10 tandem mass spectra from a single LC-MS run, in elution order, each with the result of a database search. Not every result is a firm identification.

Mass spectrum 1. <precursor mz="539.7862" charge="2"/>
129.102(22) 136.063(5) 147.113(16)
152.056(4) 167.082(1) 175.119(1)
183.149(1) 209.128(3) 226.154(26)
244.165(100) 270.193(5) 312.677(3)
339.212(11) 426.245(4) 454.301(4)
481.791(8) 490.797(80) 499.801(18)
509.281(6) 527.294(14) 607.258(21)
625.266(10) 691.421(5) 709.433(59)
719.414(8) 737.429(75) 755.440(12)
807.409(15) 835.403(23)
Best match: RLS[Phospho]STPLPK (more likely than not, 70%); RLSS[Phospho]TPLPK (less likely, 20%); RLSST[Phospho]PLPK (less likely, 10%)
The doubt is over which residue is modified.
Protein: Centriole and centriolar satellite protein OFD1 (OFD1, O75665)
Labelled peaks, taking the likeliest candidate: 129.102 -> y1-H2O; 147.113 -> y1; 226.154 -> y2-H2O; 244.165 -> y2; 270.193 -> b2; 312.677 -> b6-H3PO4 2+; 339.212 -> b3-H3PO4; 426.245 -> b4-H3PO4; 454.301 -> y4; 490.797 -> prec-H3PO4 2+; 527.294 -> b5-H3PO4; 607.258 -> b5-H2O; 625.266 -> b5; 737.429 -> b7-H3PO4; 807.409 -> a7; 835.403 -> b7

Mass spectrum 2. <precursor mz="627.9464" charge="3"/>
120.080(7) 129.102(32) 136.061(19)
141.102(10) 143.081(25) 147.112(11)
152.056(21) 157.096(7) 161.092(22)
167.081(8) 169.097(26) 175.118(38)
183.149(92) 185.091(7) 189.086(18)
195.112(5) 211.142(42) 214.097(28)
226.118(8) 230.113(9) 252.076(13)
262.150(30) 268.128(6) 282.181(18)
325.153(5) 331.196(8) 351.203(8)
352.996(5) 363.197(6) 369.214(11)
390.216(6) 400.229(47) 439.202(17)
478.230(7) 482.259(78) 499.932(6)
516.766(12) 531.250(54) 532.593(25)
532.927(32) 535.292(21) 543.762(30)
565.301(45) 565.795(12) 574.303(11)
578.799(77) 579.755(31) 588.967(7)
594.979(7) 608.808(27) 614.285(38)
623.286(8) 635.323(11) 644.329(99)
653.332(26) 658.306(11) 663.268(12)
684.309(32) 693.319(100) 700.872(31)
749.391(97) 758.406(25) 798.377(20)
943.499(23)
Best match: STPLASPS[Phospho]PSPGRS[Phospho]PQR (more likely than not, 75%); STPLAS[Phospho]PSPSPGRS[Phospho]PQR (less likely, 20%)
The doubt is over which residue is modified.
Protein: Protein ELYS (AHCTF1, Q8WYP5)
Labelled peaks, taking the likeliest candidate: 161.092 -> a2; 175.118 -> y1; 189.086 -> b2; 268.128 -> b3-H2O; 282.181 -> int PLA; 369.214 -> int PLAS; 390.216 -> y7-H3PO4 2+; 400.229 -> y3; 439.202 -> y7 2+; 482.259 -> y9-H3PO4 2+; 531.250 -> y9 2+; 614.285 -> y11-H3PO4 2+; 658.306 -> b13 2+; 663.268 -> y11 2+; 693.319 -> y13-H3PO4 2+; 798.377 -> y15-H3PO4 2+

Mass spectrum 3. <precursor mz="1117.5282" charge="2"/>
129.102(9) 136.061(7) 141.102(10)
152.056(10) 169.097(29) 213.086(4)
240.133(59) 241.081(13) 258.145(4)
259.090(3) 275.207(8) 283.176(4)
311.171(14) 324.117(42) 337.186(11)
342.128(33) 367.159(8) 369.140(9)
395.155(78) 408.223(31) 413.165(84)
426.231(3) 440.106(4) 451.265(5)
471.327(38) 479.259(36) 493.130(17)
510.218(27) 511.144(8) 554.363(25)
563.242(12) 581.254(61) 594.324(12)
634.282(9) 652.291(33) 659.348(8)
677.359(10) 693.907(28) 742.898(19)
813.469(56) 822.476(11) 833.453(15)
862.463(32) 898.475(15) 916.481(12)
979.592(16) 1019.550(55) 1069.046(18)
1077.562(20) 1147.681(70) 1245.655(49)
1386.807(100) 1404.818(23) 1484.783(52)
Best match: [Acetyl]-SET[Phospho]APAAPAAPAPAEKT[Phospho]PVKK (about even, 50%); [Acetyl]-S[Phospho]ETAPAAPAAPAPAEKT[Phospho]PVKK (about even, 45%)
The doubt is over which residue is modified.
Protein: Histone H1.4 (H1-4, P10412)
Labelled peaks, taking the likeliest candidate: 129.102 -> y1-H2O; 141.102 -> int AP-CO; 169.097 -> int AP; 240.133 -> int APA; 241.081 -> b2-H2O; 258.145 -> int EK; 259.090 -> b2; 275.207 -> y2; 311.171 -> int APAA; 337.186 -> int PAAP; 342.128 -> b3-H3PO4; 408.223 -> int PAAPA; 413.165 -> b4-H3PO4; 426.231 -> int PAEK; 440.106 -> b3; 471.327 -> y4; 479.259 -> int PAAPAA; 493.130 -> b4-H2O; 510.218 -> b5-H3PO4; 511.144 -> b4; 554.363 -> y5-H3PO4; 581.254 -> b6-H3PO4; 594.324 -> int PAPAEK; 652.291 -> b7-H3PO4; 693.907 -> y14-H3PO4 2+; 742.898 -> y14 2+; 813.469 -> y17-H3PO4 2+; 862.463 -> y17 2+; 979.592 -> y9-H3PO4; 1077.562 -> y9; 1147.681 -> y11-H3PO4; 1245.655 -> y11; 1386.807 -> y14-H3PO4; 1484.783 -> y14

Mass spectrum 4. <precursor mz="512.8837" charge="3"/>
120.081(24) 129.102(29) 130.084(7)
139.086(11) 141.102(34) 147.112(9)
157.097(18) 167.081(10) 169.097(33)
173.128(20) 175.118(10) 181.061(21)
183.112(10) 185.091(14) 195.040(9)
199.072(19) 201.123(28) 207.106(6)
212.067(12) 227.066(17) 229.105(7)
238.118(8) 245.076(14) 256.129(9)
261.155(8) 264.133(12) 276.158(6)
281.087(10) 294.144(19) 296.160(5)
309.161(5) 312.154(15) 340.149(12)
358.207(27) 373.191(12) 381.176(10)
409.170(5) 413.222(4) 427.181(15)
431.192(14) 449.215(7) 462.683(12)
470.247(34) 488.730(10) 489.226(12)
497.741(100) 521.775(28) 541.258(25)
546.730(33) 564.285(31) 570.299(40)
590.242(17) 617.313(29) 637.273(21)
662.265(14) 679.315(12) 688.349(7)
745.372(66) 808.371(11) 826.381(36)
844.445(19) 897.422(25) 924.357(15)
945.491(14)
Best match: EDLSPAFDHS[Phospho]PNK (almost certain, 99%)
Bond coverage: 8 of 12 | Protein: Tyrosine-protein phosphatase non-receptor type 2 (PTPN2, P17706)
Labelled peaks: 120.081 -> imm(F); 129.102 -> y1-H2O; 130.084 -> y1-NH3; 147.112 -> y1; 227.066 -> b2-H2O; 238.118 -> int SPA-H2O; 245.076 -> b2; 256.129 -> int SPA; 261.155 -> y2; 340.149 -> b3-H2O; 358.207 -> y3; 427.181 -> b4-H2O; 431.192 -> int PAFD; 449.215 -> y8-H3PO4 2+; 462.683 -> y7 2+; 497.741 -> y9-H3PO4 2+; 541.258 -> y10-H3PO4 2+; 546.730 -> y9 2+; 564.285 -> y5-H3PO4; 590.242 -> y10 2+; 662.265 -> y5; 679.315 -> y6-H3PO4; 826.381 -> y7-H3PO4; 897.422 -> y8-H3PO4; 924.357 -> y7

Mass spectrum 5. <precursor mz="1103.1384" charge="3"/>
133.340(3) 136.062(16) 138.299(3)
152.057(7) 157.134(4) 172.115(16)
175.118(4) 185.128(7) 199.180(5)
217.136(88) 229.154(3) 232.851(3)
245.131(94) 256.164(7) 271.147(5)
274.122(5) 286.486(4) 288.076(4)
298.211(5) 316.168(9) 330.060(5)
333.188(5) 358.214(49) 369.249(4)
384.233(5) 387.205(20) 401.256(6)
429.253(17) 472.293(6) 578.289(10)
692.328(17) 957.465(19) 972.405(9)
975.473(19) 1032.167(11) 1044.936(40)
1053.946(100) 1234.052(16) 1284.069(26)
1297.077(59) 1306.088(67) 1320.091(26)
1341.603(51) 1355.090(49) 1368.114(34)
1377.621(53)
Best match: MLLAAGSAASGNNHRDDDTAS[Phospho]VTS[Phospho]LNSSATGR (less likely, 25%); MLLAAGS[Phospho]AASGNNHRDDDTASVTS[Phospho]LNSSATGR (less likely, 20%); MLLAAGSAAS[Phospho]GNNHRDDDTASVTS[Phospho]LNSSATGR (less likely, 10%); MLLAAGSAASGNNHRDDDT[Phospho]ASVTS[Phospho]LNSSATGR (less likely, 10%); other (less likely, 35%)
The doubt is over which residue is modified.
Labelled peaks, taking the likeliest candidate: 175.118 -> y1; 217.136 -> a2; 245.131 -> b2; 256.164 -> int LAA; 298.211 -> int LLA; 333.188 -> y3; 358.214 -> b3; 369.249 -> int LLAA; 401.256 -> a4; 429.253 -> b4; 578.289 -> y6; 692.328 -> y7; 972.405 -> y9; 975.473 -> y10-H3PO4

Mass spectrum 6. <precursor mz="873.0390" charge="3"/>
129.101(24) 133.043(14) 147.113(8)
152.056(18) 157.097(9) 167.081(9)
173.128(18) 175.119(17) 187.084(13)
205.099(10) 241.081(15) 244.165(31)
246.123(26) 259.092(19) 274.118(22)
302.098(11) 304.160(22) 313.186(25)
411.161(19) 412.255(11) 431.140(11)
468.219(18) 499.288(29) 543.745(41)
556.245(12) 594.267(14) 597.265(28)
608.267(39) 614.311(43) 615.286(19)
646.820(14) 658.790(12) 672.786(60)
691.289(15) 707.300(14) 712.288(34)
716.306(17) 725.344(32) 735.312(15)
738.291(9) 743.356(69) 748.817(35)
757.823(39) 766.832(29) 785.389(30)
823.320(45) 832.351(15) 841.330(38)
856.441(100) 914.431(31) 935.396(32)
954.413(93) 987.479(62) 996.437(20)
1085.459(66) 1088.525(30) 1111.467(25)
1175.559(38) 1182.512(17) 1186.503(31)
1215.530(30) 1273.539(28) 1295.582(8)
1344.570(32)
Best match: SKDHFGLEGDEESTMLEDSVS[Phospho]PK (almost certain, 99%)
Bond coverage: 16 of 22 | Protein: Talin-1 (TLN1, Q9Y490)
Labelled peaks: 129.101 -> y1-H2O; 147.113 -> y1; 157.097 -> y3-H3PO4 2+; 241.081 -> int EE-H2O; 244.165 -> y2; 259.092 -> int EE; 302.098 -> int EGD; 313.186 -> y3-H3PO4; 411.161 -> y3; 412.255 -> y4-H3PO4; 431.140 -> int EGDE; 468.219 -> b4; 499.288 -> y5-H3PO4; 543.745 -> b10 2+; 597.265 -> y5; 608.267 -> b11 2+; 614.311 -> y6-H3PO4; 615.286 -> b5; 672.786 -> b12 2+; 707.300 -> b13-H2O 2+; 712.288 -> y6; 716.306 -> b13 2+; 743.356 -> y7-H3PO4; 757.823 -> b14-H2O 2+; 766.832 -> b14 2+; 785.389 -> b7; 823.320 -> y7-H2O; 832.351 -> b15 2+; 841.330 -> y7; 856.441 -> y8-H3PO4; 914.431 -> b8; 954.413 -> y8; 987.479 -> y9-H3PO4; 1085.459 -> y9; 1088.525 -> y10-H3PO4; 1175.559 -> y11-H3PO4; 1186.503 -> y10; 1215.530 -> b11; 1273.539 -> y11; 1344.570 -> b12

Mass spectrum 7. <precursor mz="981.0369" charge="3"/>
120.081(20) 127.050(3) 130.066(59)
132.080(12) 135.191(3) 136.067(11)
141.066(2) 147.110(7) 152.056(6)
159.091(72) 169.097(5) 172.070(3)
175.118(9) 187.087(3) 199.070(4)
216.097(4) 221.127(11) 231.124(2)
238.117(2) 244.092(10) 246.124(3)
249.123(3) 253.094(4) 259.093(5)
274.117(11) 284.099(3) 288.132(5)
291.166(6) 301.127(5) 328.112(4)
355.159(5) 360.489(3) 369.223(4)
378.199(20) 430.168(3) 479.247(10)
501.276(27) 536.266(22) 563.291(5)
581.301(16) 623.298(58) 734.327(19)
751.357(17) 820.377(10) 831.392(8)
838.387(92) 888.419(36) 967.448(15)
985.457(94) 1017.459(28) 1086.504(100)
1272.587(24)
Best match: GNS[Phospho]SDHEGC[Carbamidomethyl]WNEESWTFSQSGTSGSK (about even, 45%); GNSS[Phospho]DHEGC[Carbamidomethyl]WNEESWTFSQSGTSGSK (about even, 40%); GNSSDHEGC[Carbamidomethyl]WNEES[Phospho]WTFSQSGTSGSK (less likely, 5%)
The doubt is over which residue is modified.
Protein: HMG box transcription factor BBX (BBX, Q8WY36)
Labelled peaks, taking the likeliest candidate: 120.081 -> imm(F); 159.091 -> imm(W); 172.070 -> b2; 216.097 -> int SQ; 221.127 -> int TF-CO; 231.124 -> y5-H2O 2+; 244.092 -> int NE; 246.124 -> int SW-CO; 249.123 -> int TF; 253.094 -> int DH; 259.093 -> int EE; 274.117 -> int SW; 288.132 -> int WT; 291.166 -> y3; 301.127 -> int WN; 378.199 -> y4; 430.168 -> int WNE; 479.247 -> y5; 536.266 -> y6; 623.298 -> y7; 734.327 -> y8-NH3; 751.357 -> y8; 820.377 -> y9-H2O; 838.387 -> y9; 967.448 -> y10-H2O; 985.457 -> y10; 1086.504 -> y11; 1272.587 -> y12

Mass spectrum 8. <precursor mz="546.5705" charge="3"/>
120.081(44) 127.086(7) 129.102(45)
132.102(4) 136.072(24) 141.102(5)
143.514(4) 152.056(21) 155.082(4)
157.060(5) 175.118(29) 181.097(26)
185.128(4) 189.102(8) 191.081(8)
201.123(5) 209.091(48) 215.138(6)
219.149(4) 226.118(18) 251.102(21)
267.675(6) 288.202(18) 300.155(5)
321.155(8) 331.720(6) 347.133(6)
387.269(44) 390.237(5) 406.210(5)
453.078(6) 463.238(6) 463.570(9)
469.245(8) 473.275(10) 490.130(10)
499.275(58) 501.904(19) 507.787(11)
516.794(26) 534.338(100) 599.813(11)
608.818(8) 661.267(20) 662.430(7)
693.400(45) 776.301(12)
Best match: QPS[Phospho]DSS[Phospho]VDKFVLR (more likely than not, 80%); QPS[Phospho]DS[Phospho]SVDKFVLR (less likely, 15%)
The doubt is over which residue is modified.
Protein: Huntingtin (HTT, P42858)
Labelled peaks, taking the likeliest candidate: 120.081 -> imm(F); 175.118 -> y1; 209.091 -> b2-NH3; 226.118 -> b2; 267.675 -> y4 2+; 288.202 -> y2; 331.720 -> y5 2+; 387.269 -> y3; 473.275 -> y8-H3PO4 2+; 490.130 -> b4-H2O; 516.794 -> y9-H3PO4 2+; 534.338 -> y4; 662.430 -> y5

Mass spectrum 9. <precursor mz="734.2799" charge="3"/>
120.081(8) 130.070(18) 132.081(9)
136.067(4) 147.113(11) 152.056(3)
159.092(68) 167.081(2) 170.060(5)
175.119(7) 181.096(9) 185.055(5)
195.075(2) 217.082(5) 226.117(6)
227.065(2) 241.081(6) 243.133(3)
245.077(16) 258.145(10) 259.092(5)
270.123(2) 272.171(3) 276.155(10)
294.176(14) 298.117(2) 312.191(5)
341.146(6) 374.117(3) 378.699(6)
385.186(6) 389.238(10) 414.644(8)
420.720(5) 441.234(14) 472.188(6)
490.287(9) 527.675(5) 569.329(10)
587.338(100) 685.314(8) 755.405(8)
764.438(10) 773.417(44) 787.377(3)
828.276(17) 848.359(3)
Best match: MPQDGS[Phospho]DDEDEEWPTLEK (highly likely, 90%)
Bond coverage: 7 of 17 | Protein: Bystin (BYSL, Q13895)
Labelled peaks: 130.070 -> y2-NH3 2+; 147.113 -> y1; 159.092 -> imm(W); 217.082 -> int DE-CO; 226.117 -> int PQ; 227.065 -> int DE-H2O; 241.081 -> int EE-H2O; 243.133 -> int LE; 245.077 -> int DE; 258.145 -> y2-H2O; 259.092 -> int EE; 276.155 -> y2; 294.176 -> y5 2+; 312.191 -> int PTL; 341.146 -> int PQD; 374.117 -> int EDE; 378.699 -> y6-NH3 2+; 385.186 -> int WPT; 389.238 -> y3; 441.234 -> int PTLE; 472.188 -> b4; 490.287 -> y4; 569.329 -> y5-H2O; 587.338 -> y5; 755.405 -> y6-H2O; 773.417 -> y6; 828.276 -> b8-H3PO4

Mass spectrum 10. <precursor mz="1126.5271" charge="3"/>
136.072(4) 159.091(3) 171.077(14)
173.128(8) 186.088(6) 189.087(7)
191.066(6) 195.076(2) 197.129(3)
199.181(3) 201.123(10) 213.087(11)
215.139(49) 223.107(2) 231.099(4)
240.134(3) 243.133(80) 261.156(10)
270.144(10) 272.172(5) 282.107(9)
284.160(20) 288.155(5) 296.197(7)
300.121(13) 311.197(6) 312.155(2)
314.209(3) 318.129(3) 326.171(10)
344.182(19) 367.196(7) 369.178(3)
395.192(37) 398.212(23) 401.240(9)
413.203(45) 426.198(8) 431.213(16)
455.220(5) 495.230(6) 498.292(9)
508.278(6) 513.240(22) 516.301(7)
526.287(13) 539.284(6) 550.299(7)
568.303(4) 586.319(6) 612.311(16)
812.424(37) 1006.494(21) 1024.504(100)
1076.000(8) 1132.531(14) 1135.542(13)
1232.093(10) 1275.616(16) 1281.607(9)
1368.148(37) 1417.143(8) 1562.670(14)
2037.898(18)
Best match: IETSIGQSTVIIDLTEDS[Phospho]NEQPDSLVDHNK (more likely than not, 70%); IETSIGQSTVIIDLT[Phospho]EDSNEQPDSLVDHNK (less likely, 20%)
The doubt is over which residue is modified.
Protein: Chromatin assembly factor 1 subunit A (CHAF1A, Q13111)
Labelled peaks, taking the likeliest candidate: 171.077 -> int TS-H2O; 173.128 -> int SI-CO; 186.088 -> int GQ; 189.087 -> int TS; 201.123 -> int SI; 213.087 -> int PD; 215.139 -> a2; 231.099 -> int ET; 243.133 -> b2; 261.156 -> y2; 270.144 -> int STV-H2O; 282.107 -> int PDS-H2O; 288.155 -> int STV; 296.197 -> int TVI-H2O; 300.121 -> int PDS; 314.209 -> int TVI; 318.129 -> int ETS; 326.171 -> b3-H2O; 344.182 -> b3; 398.212 -> y3; 401.240 -> int STVI; 413.203 -> b4-H2O; 431.213 -> b4; 455.220 -> y8-H2O 2+; 495.230 -> y4-H2O; 513.240 -> y4; 526.287 -> b5-H2O; 612.311 -> y5; 812.424 -> y7; 1006.494 -> y9-H2O; 1024.504 -> y9; 1076.000 -> y19-H3PO4 2+; 1132.531 -> y20-H3PO4 2+; 1135.542 -> y10-NH3; 1281.607 -> y11; 2037.898 -> y18-H3PO4

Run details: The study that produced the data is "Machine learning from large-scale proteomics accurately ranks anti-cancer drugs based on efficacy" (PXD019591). The origin of the sample is Homo sapiens. Conditions of this sample: material: cancer cell line. Protease for the digest: trypsin. Mass spectrometer: Q Exactive Plus.